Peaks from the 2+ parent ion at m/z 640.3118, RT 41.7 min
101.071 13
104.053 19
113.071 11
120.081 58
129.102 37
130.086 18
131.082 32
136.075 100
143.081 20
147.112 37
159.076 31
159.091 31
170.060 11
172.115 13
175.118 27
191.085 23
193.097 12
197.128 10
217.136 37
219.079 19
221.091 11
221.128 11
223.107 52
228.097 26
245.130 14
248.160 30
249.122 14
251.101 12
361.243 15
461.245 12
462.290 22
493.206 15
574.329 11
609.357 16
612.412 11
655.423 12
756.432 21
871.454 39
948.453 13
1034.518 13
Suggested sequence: ASSYDFFTITK
Certainty: 99%
Theoretical neutral mass: 1278.6132 Da
Precursor mass error: -3.3 ppm
Cleavages seen: 9 of 10
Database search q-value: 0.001
Observed mass: 1278.609 Da
Residues whose order the peaks leave open: A1-S2
Labelled peaks: 120.081 [imm(F)], 129.102 [y1-H2O], 130.086 [y1-NH3], 131.082 [a2], 136.075 [imm(Y)], 147.112 [y1], 159.076 [b2], 221.128 [FT-CO internal], 223.107 [SY-CO internal], 228.097 [b3-H2O], 248.160 [y2], 249.122 [FT internal], 251.101 [SY internal], 361.243 [y3], 462.290 [y4], 609.357 [y5], 756.432 [y6], 871.454 [y7], 1034.518 [y8]

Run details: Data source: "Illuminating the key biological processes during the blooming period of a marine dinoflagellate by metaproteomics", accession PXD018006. This one is from Prorocentrum donghaiense. Experimental condition: material: cells (field phytoplankton); setting: coastal sea, dinoflagellate bloom area; extract: tryptic peptides, high-pH reversed-phase fraction. Digestion protease: trypsin. Peptides were fragmented with HCD and the spectra were recorded on Q Exactive HF.